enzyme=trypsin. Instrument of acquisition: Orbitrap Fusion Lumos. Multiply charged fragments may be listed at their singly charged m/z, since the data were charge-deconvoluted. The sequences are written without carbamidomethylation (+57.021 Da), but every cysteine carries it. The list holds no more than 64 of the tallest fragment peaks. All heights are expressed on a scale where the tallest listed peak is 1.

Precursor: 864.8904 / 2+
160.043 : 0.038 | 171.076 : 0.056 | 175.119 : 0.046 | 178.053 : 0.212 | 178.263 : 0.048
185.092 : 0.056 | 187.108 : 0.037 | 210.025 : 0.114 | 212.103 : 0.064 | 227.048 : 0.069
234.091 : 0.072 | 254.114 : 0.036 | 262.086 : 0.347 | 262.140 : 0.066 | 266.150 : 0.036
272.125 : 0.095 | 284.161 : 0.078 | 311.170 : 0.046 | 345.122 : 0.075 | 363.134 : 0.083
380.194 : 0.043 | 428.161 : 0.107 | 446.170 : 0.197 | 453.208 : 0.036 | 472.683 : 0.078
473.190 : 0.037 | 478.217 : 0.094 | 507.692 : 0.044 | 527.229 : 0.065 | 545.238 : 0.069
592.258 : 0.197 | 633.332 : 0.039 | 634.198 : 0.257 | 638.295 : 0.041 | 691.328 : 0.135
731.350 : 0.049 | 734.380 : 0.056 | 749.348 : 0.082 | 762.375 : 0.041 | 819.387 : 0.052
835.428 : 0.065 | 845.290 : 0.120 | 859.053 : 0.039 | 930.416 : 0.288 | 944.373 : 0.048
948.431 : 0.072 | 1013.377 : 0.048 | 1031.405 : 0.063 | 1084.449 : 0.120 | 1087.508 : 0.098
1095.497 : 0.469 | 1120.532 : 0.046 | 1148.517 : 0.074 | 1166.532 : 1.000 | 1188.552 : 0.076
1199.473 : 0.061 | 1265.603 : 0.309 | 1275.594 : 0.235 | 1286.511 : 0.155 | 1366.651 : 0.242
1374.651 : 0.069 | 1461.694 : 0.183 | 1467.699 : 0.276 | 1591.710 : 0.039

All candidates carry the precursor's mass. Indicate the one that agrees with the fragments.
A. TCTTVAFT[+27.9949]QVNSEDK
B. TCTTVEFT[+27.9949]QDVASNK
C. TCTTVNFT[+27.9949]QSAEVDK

TCTTVAFT[+27.9949]QVNSEDK, choice A. Matched b and y ions stand at 13 for A, 7 for B and 8 for C.

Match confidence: 0.90
Ion assignments:
m/z 1166.532: y10
m/z 1095.497: y9
m/z 262.086: b2
m/z 1265.603: y11
m/z 930.416: y8-18
m/z 1467.699: y13
m/z 1366.651: y12
m/z 592.258: y5
m/z 446.170: b4-18
m/z 691.328: y6
m/z 478.217: y4
m/z 363.134: b3
m/z 345.122: b3-18
m/z 1148.517: y10-18
m/z 234.091: a2
m/z 948.431: y8
m/z 545.238: b5-18
m/z 262.140: y2
m/z 819.387: y7